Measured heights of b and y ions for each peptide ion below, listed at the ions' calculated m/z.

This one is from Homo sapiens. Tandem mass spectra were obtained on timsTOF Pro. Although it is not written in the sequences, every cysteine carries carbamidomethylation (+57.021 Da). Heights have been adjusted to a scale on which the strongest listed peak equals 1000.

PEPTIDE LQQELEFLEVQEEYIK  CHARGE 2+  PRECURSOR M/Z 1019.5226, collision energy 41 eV
242.150 395 b2+
260.197 246 y2+
370.208 228 b3+
423.260 302 y3+
499.251 991 b4+
552.303 367 y4+
612.335 684 b5+
681.345 1000 y5+
741.378 981 b6+
809.404 419 y6+
888.446 386 b7+
908.472 758 y7+
1001.530 391 b8+
1037.515 256 y8+
1130.573 242 b9+
1150.599 726 y9+
1229.641 609 b10+
1297.667 619 y10+
1357.700 302 b11+
1426.710 344 y11+

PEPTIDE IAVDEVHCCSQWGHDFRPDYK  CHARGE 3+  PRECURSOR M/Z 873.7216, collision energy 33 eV
399.224 1000 b4+
528.266 355 b5+
539.259 402 y8++
586.247 674 b10++
627.335 432 b6+
764.394 527 b7+
825.425 473 y6+
928.386 710 y14++
1110.971 473 y17++
1168.484 539 y18++
1253.537 751 y20++

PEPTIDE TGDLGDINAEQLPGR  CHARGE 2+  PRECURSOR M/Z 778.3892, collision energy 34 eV
274.103 892 b3+
329.193 1000 y3+
387.187 571 b4+
442.277 442 y4+
444.209 909 b5+
559.236 325 b6+
570.336 866 y5+
672.320 247 b7+
699.378 515 y6+
770.416 91 y7+
786.363 372 b8+
857.400 312 b9+
884.458 641 y8+
986.443 221 b10+
997.543 195 y9+
1112.569 39 y10+
1114.501 433 b11+
1169.591 584 y11+
1227.585 351 b12+
1282.675 208 y12+
1324.638 43 b13+

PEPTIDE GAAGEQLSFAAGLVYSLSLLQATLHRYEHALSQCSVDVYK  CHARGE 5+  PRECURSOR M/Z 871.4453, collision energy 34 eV
310.176 1000 y2+
386.167 738 b5+
514.226 565 b6+
543.250 634 y9++
635.311 655 y11++
703.840 559 y12++
710.372 159 y6+
714.342 545 b8+
861.410 455 b9+
870.403 393 y7+
932.447 724 b10+
1060.506 704 b12+
1085.493 545 y9+
1173.590 214 b13+
1203.087 697 y20++

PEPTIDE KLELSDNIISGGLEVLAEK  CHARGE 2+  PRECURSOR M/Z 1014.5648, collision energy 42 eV
276.155 1000 y2+
347.193 476 y3+
371.229 657 b3+
460.277 357 y4+
484.313 678 b4+
559.345 713 y5+
571.345 301 b5+
686.372 573 b6+
688.388 378 y6+
800.415 336 b7+
801.472 357 y7+
858.493 371 y8+
913.499 385 b8+
915.515 650 y9+
1002.547 357 y10+
1026.583 77 b9+
1113.615 357 b10+
1115.631 427 y11+
1170.636 308 b11+
1469.785 266 b14+
1544.817 301 y15+

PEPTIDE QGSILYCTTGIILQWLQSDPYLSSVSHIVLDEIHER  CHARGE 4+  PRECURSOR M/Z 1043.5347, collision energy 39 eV
499.287 509 b5+
554.305 650 y4+
662.351 485 b6+
683.347 570 y5+
923.429 368 b8+
997.521 74 y17++
1098.550 711 y19++
1162.579 356 y20++
1194.582 509 b11+
1219.122 1000 y21++
1312.161 251 y22++

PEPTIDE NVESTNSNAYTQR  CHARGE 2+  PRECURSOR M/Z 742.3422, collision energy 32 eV
214.119 1000 b2+
343.161 554 b3+
404.225 657 y3+
430.193 206 b4+
567.289 628 y4+
638.326 440 y5+
645.284 366 b6+
752.369 486 y6+
839.401 366 y7+
953.444 423 y8+
1054.491 417 y9+
1080.459 257 b10+
1141.523 246 y10+
1270.566 103 y11+

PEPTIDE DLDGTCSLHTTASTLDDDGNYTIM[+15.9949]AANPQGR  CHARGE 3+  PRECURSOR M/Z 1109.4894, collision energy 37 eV
232.140 343 y2+
457.252 776 y4+
537.772 411 y10++
571.295 379 y5+
619.303 333 y11++
642.332 315 y6+
713.369 530 y7+
860.404 1000 y8+
902.389 41 b17++
959.902 375 b18++
973.488 324 y9+
1027.958 311 y19++
1045.434 361 b20++
1074.536 205 y10+
1126.966 311 b21++
1177.490 479 b22++
1234.032 242 b23++
1237.599 169 y11+
1272.552 228 b12+
1343.068 484 b25++
1359.584 224 b13+

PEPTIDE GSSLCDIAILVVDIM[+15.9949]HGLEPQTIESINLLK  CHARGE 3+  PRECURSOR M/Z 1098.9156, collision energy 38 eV
487.324 994 y4+
620.234 374 b6+
628.366 452 y11++
733.319 313 b7+
804.356 404 b8+
917.440 307 b9+
1034.043 1000 y18++
1133.112 307 y20++

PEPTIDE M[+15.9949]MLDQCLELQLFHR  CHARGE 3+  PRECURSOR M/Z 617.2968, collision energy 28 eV
279.083 332 b2+
312.178 147 y2+
350.698 289 y5++
392.167 365 b3+
407.240 570 y6++
459.246 316 y3+
471.761 362 y7++
507.194 132 b4+
528.303 68 y8++
572.330 314 y4+
608.319 344 y9++
635.253 175 b5+
672.348 719 y10++
700.389 359 y5+
729.862 311 y11++
786.404 1000 y12++
795.283 152 b6+
813.473 205 y6+
851.924 200 y13++
908.367 263 b7+
942.516 23 y7+
1037.410 122 b8+
1055.600 104 y8+
1150.494 180 b9+

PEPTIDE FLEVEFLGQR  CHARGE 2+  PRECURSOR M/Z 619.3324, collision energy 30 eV
261.160 962 b2+
303.178 42 y2+
360.199 568 y3+
390.202 1000 b3+
473.283 282 y4+
489.271 625 b4+
618.313 413 b5+
620.352 925 y5+
749.394 578 y6+
765.382 202 b6+
848.462 845 y7+
977.505 723 y8+
1090.589 99 y9+

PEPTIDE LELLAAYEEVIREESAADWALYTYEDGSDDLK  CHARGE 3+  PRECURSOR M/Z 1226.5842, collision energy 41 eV
243.134 658 b2+
540.339 335 b5+
577.283 928 y5+
611.376 132 b6+
634.304 428 y6+
700.893 1000 b12++
749.331 572 y7+
774.440 316 b7+
829.935 744 b14++
878.374 322 y8+
895.891 619 y15++
908.970 796 b16++
944.489 684 b17++
1002.002 803 b18++
1041.437 290 y9+
1095.042 460 b19++
1130.560 651 b20++
1142.485 658 y10+
1187.102 553 b21++
1217.538 506 y21++
1268.634 553 b22++
1305.548 658 y11+
1418.632 86 y12+
1489.669 691 y13+